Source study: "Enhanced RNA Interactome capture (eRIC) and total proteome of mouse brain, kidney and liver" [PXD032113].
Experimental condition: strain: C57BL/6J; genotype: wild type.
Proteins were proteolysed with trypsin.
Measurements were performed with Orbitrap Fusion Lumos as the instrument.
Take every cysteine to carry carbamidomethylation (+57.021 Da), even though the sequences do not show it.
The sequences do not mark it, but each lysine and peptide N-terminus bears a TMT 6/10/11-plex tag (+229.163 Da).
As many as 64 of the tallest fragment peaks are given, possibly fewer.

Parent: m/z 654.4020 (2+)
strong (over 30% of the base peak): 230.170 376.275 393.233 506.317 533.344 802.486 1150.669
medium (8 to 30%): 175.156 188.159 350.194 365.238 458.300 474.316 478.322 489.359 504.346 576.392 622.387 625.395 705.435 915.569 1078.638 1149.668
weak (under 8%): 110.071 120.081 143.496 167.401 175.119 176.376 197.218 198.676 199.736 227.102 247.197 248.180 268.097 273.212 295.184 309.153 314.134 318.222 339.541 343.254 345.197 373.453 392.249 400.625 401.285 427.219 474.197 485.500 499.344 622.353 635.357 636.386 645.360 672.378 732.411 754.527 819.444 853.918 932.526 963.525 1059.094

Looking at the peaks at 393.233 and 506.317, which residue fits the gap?
They sit 113.084 apart, and that matches leucine or isoleucine (L/I) (residue mass 113.084).

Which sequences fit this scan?
YLPESLK
Probability correct: 99%
Other possibilities: none

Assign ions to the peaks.
227.102 is int(PE), 230.170 is whole tag, 314.134 is int(PES), 365.238 is a(1), 376.275 is y(1), 393.233 is b(1), 427.219 is int(LPES), 478.322 is a(2), 489.359 is y(2), 506.317 is b(2), 576.392 is y(3), 705.435 is y(4), 732.411 is b(4), 802.486 is y(5), 819.444 is b(5), 915.569 is y(6), 932.526 is b(6)

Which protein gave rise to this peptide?
Glycine N-acyltransferase (Glyat, Q91XE0), residues 21 to 27 (other genes whose proteins hold it: 1).

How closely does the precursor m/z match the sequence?
The theoretical m/z is 654.4024, which gives an error of -0.6 ppm.